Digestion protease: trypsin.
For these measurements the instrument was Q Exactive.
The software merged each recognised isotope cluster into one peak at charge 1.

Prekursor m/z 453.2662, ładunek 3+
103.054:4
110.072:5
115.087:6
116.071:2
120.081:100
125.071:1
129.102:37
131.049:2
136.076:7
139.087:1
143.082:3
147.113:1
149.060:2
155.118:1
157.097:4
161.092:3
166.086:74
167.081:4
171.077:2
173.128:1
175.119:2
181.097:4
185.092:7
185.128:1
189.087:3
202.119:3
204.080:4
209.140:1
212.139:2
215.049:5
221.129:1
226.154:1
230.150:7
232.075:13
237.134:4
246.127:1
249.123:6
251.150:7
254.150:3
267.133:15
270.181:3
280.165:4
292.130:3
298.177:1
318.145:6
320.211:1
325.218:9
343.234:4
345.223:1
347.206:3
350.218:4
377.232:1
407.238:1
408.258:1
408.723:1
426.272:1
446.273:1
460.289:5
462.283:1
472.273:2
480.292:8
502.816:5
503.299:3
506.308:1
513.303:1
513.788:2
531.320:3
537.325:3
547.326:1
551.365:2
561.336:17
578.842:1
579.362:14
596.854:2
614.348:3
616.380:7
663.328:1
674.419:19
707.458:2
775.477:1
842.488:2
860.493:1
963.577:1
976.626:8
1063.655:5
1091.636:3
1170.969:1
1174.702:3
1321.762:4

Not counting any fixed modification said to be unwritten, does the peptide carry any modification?
Negative.

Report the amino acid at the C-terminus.
That is phenylalanine (F).

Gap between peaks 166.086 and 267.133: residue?
gap=101.047; residue=threonine (T); residue mass=101.048

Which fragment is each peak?
y1+ +F 166.086, y2+ +T 267.133, b2+ +TK 230.150, b3+ +L 343.234, b4+ +H 480.292, b5+ +V 579.362, b6+ +K 707.458, b8++ +PS 446.273, b9++ +I 502.816, b11++ +ST 596.854, y2-H2O+ 249.123, y8-H2O+ 860.493, b2-H2O+ 212.139, b4-H2O+ 462.283, b6-H2O++ 345.223, b10-H2O++ 537.325, b11-H2O+ 1174.702, a5+ 551.365, PS-CO internal 157.097, ST-CO internal 161.092, PS-H2O internal 167.081, ST-H2O internal 171.077, PS internal 185.092, ST internal 189.087, HV-CO internal 209.140, KP internal 226.154, HV internal 237.134, LH internal 251.150, PSI-H2O internal 280.165, PSI internal 298.177, LHV internal 350.218, KPSI internal 426.272, Imm-H 110.072, Imm-F 120.081

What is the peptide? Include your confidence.
TKLHVKPSISTF
Posterior probability: 99%

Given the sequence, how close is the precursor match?
From the calculated m/z, 453.2661, an error of +0.2 ppm follows.

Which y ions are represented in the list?
y1 and y2.

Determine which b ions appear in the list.
b2, b3, b4, b5, b6, b8, b9 and b11.